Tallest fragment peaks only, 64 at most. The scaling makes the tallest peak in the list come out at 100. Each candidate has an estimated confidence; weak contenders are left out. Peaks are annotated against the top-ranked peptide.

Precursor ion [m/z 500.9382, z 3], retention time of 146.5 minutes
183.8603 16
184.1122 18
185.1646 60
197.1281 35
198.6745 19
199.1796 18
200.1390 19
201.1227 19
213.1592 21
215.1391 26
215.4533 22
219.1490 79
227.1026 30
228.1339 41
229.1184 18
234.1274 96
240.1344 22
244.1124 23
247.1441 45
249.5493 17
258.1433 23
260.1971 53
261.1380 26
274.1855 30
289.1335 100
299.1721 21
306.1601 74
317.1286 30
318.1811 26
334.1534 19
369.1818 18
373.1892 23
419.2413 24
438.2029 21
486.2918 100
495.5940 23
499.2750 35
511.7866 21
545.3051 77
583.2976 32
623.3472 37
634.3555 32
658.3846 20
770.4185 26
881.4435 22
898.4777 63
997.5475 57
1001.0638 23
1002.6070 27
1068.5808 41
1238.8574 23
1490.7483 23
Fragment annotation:
y2 +LK 260.20
y4 +PE 486.29
y5 +H 623.35
y6 +F 770.42
y7 +Q 898.48
y8 +V 997.55
y8++ 499.28
y9 +A 1068.58
b2 +WF 334.15
y7-NH3 881.44
a2 306.16
internal AVQ 299.17
internal FVA 318.18
Rank 1: WFVAVQFHPELK - firm, 99%
Theoretical neutral mass: 1499.7925 Da; Matched intensity: 32%; Protein match: CTP synthase (pyrG, P59040); Residues: 509-520; Residues whose order the peaks leave open: W1-F2, P9-E10, L11-K12

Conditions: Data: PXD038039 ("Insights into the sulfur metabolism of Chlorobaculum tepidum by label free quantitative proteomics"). Sample origin: Chlorobaculum tepidum TLS. Experimental condition: material: whole cell lysate; time: 40 hours post incubation. Digestion of the proteins employed trypsin. The method of fragmentation was HCD.